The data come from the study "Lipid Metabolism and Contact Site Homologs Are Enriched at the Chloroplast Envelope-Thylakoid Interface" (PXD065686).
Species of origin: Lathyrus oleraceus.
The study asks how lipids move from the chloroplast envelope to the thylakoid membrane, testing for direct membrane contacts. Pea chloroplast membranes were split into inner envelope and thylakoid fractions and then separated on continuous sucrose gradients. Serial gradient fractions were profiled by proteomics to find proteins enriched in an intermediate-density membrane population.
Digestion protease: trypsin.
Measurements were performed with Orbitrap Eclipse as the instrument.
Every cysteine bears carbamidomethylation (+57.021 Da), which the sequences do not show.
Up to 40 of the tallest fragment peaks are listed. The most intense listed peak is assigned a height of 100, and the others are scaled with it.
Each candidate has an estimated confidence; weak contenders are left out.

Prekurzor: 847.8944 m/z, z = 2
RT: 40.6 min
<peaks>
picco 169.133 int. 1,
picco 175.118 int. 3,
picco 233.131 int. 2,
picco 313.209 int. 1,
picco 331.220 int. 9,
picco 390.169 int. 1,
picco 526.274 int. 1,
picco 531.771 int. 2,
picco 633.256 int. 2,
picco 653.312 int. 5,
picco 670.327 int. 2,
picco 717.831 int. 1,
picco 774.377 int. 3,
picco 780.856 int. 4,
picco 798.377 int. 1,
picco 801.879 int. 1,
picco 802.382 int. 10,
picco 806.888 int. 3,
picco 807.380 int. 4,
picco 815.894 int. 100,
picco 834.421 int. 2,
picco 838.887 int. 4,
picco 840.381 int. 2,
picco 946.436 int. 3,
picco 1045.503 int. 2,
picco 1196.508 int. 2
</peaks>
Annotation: y1 +R = 175.118, y2 +R = 331.220, y7 = 834.421, y9++ +VE = 531.771, y11++ +NE = 653.312, y12++ +E = 717.831, y13++ +L = 774.377, b3 +M[Oxidation]LE = 390.169, b5 +NE = 633.256, y2-H2O = 313.209, y4-NH3 = 526.274, y6-NH3 = 670.327, y8-NH3 = 946.436, y9-NH3 = 1045.503, a2 = 233.131, parent-CH4SO++ = 815.894, parent-H2O++ = 838.887
Sequence: M[Oxidation]LENEVEFGSPDRR
Confidence: 0.99
PTMs: oxidation on M1 | Elemental formula: C70H111N21O26S | Backbone bonds with an ion: 7 of 13 | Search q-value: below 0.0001 | Measured neutral mass: 1693.774 Da | Order not fixed by the main ion series: N4-E5, V6-E7, F8-D12